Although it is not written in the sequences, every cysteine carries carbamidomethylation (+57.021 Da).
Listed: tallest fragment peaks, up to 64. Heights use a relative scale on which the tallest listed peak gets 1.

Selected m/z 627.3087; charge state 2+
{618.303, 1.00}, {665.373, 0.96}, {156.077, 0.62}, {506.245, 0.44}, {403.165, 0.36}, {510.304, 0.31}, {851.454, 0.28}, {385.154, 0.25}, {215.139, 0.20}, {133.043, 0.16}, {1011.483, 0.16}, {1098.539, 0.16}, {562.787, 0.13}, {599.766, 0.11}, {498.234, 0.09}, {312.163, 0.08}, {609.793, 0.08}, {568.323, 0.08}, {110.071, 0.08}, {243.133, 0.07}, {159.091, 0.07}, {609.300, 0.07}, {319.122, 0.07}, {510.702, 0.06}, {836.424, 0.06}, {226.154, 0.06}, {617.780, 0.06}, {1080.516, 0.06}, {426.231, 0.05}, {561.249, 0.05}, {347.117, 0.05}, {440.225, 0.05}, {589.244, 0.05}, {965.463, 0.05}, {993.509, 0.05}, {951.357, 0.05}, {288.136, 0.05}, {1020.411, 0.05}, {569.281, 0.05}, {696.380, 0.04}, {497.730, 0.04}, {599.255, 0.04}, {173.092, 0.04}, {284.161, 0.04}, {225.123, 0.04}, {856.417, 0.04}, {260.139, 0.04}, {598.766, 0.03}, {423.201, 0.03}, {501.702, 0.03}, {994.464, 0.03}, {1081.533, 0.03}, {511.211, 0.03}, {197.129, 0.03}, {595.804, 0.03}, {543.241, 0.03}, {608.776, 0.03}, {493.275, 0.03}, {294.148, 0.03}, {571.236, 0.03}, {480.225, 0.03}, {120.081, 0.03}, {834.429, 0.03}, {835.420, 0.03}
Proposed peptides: {"ELCWPKQGVH": "very high"}
Share of listed intensity explained: 79%
Fragment assignments:
- imm(H), 110.071
- imm(C(cam)), 133.043
- y1, 156.077
- imm(W), 159.091
- a2, 215.139
- b2-18, 225.123
- internal-PK, 226.154
- b2, 243.133
- internal-CW-28, 319.122
- internal-CW, 347.117
- b3-18, 385.154
- b3, 403.165
- y4-17, 423.201
- y7^2, 426.231
- y4, 440.225
- y8-17^2, 497.730
- y8^2, 506.245
- internal-PKQGV, 510.304
- a4, 561.249
- y9^2, 562.787
- y5, 568.323
- b4-18, 571.236
- b4, 589.244
- p-18^2, 618.303
- y6, 665.373
- y7-17, 834.429
- y7, 851.454
- y8-17, 994.464
- y8, 1011.483
- b9, 1098.539

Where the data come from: Conditions of this sample: run type: standard. The fragments were produced by HCD. Sample: chemically synthesised peptides.